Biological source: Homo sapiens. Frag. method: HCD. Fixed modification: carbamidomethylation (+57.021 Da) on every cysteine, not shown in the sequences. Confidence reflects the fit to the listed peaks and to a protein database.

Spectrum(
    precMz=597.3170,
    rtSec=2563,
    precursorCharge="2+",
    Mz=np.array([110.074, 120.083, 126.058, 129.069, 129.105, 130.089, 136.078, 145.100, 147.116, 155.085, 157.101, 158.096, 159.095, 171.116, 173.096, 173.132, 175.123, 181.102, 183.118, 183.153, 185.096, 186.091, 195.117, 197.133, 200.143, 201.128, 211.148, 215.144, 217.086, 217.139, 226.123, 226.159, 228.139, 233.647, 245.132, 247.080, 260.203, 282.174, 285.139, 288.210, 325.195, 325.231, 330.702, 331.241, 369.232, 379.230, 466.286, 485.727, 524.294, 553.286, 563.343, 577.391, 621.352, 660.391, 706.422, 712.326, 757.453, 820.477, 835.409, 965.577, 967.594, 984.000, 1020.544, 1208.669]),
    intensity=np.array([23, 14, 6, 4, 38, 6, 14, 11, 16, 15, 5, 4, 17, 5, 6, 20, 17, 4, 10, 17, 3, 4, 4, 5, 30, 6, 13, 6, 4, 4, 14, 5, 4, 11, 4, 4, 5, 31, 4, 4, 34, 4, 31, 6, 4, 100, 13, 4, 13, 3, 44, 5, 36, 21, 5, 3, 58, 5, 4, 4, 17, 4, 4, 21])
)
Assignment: (ac)-APEPPPPPPPR
Confidence: 0.60
Also possible: VTTGTSNTTAIK (prob. 0.05)
Ion assignments for the leading candidate: 466.286 = y4+, 660.391 = y6+